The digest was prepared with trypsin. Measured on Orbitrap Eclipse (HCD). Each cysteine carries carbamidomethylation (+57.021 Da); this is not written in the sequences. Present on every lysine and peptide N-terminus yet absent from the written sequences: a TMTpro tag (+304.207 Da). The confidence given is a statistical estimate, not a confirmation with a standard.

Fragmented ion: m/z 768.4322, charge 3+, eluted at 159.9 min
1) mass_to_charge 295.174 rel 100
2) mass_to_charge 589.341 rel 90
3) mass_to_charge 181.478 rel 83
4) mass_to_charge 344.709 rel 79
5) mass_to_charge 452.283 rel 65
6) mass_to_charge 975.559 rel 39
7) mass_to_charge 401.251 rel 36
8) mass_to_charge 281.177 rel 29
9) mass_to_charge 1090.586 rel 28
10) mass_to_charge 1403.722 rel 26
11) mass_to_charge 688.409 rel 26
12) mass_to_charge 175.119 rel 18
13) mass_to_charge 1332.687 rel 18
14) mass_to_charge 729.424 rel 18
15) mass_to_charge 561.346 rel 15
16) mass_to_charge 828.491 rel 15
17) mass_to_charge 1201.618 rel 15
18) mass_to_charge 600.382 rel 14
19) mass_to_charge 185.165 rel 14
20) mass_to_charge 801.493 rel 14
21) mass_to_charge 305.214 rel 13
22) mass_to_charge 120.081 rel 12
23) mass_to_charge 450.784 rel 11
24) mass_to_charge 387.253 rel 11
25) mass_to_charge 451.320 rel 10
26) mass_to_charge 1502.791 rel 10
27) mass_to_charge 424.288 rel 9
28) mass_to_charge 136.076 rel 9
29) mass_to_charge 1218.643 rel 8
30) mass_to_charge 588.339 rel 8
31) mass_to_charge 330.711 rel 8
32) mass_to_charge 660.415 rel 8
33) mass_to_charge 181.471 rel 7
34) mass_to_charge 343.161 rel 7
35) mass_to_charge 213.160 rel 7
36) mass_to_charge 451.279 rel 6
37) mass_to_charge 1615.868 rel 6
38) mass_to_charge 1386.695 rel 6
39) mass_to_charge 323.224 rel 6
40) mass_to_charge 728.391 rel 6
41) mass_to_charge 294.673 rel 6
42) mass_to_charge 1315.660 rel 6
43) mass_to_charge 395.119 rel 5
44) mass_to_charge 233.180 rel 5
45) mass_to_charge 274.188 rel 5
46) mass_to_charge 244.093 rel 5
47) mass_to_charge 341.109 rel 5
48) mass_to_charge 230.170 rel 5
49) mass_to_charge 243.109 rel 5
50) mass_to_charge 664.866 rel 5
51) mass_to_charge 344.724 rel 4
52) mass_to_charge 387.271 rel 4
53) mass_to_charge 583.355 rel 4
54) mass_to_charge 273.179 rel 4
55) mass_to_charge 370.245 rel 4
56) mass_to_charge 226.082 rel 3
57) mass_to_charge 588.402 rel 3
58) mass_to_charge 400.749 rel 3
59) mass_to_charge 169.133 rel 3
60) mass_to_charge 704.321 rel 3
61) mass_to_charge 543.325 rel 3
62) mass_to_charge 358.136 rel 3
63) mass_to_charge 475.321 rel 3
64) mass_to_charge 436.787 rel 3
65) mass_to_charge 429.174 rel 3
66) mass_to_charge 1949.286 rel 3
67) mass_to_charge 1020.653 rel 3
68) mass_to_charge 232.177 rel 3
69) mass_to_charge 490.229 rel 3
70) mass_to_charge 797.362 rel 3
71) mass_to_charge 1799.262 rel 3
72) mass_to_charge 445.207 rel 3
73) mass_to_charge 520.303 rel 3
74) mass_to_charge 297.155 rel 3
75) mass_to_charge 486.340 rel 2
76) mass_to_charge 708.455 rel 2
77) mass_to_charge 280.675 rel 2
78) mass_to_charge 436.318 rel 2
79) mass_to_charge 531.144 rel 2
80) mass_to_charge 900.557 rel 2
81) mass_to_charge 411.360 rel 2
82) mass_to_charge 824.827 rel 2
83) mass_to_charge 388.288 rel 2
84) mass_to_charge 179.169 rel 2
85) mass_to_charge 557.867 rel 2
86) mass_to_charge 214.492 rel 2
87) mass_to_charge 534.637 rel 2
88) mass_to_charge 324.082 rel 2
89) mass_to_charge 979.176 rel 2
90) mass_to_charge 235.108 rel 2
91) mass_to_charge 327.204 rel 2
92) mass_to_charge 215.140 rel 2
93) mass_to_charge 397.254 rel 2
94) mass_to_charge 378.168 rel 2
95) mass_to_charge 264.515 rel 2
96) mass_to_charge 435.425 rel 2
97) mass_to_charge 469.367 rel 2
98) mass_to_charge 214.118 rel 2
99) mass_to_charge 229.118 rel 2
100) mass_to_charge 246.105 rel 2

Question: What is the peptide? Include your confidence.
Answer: FHVLVANQDFVENVLVR
Confidence: 99%

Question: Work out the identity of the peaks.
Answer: 175.119 -> y1, 274.188 -> y2, 387.271 -> y3, 486.340 -> y4, 600.382 -> y5, 729.424 -> y6, 828.491 -> y7, 975.559 -> y8, 1090.586 -> y9, 1218.643 -> y10, 1332.687 -> y11, 1403.722 -> y12, 1502.791 -> y13, 1615.868 -> y14, 452.283 -> b1, 589.341 -> b2, 295.174 -> b2++, 688.409 -> b3, 344.709 -> b3++, 801.493 -> b4, 401.251 -> b4++, 900.557 -> b5, 450.784 -> b5++, 543.325 -> b7++, 664.866 -> b9++, 370.245 -> y3-NH3, 583.355 -> y5-NH3, 1201.618 -> y10-NH3, 1315.660 -> y11-NH3, 1386.695 -> y12-NH3, 424.288 -> a1, 561.346 -> a2, 660.415 -> a3, 185.165 -> internal VL-CO, 213.160 -> internal VL, 214.118 -> internal NV, 229.118 -> internal VE, 243.109 -> internal NQ, 244.093 -> internal QD, 327.204 -> internal NVL, 343.161 -> internal VEN, 358.136 -> internal NQD, 429.174 -> internal ANQD, 490.229 -> internal QDFV, 120.081 -> immonium F, 305.214 -> tag ion